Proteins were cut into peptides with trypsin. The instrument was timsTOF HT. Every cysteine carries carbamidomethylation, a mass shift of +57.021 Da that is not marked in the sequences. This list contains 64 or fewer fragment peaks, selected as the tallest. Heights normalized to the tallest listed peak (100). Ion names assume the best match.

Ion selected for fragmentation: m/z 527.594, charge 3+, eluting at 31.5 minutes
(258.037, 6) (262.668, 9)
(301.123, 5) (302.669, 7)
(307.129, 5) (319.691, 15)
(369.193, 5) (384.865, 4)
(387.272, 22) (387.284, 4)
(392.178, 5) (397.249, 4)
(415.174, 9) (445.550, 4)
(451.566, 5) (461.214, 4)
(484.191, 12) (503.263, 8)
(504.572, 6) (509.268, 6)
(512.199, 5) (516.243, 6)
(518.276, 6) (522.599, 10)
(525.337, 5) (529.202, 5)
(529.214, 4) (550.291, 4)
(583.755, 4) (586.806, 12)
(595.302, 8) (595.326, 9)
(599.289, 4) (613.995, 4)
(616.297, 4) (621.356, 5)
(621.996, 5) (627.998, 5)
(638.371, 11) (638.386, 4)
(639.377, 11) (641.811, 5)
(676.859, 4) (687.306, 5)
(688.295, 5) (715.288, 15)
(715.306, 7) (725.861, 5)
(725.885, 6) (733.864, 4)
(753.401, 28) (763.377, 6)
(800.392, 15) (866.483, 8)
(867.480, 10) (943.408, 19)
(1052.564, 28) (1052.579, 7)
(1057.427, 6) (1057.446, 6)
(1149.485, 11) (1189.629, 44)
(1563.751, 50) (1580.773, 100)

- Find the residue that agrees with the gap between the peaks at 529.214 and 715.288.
  The residue matching the gap of 186.074 is tryptophan (W), residue mass 186.079.

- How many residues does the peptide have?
  13 residues.

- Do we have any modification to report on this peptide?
  None.

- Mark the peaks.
  - 262.668: y(4)(2+)
- 319.691: y(5)(2+)
- 387.272: y(3)
- 415.174: int(NYH)
- 451.566: y(10)(3+)
- 518.276: y(8)-17(2+)
- 529.214: b(5)
- 586.806: y(9)-17(2+)
- 621.356: y(5)-17
- 638.371: y(5)
- 715.288: b(6)
- 733.864: y(11)(2+)
- 753.401: y(6)
- 866.483: y(7)
- 943.408: b(8)
- 1052.564: y(8)
- 1057.446: b(9)
- 1189.629: y(9)
- 1580.773: prec

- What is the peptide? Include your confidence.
  GGNYHWIDNHLVR [firm]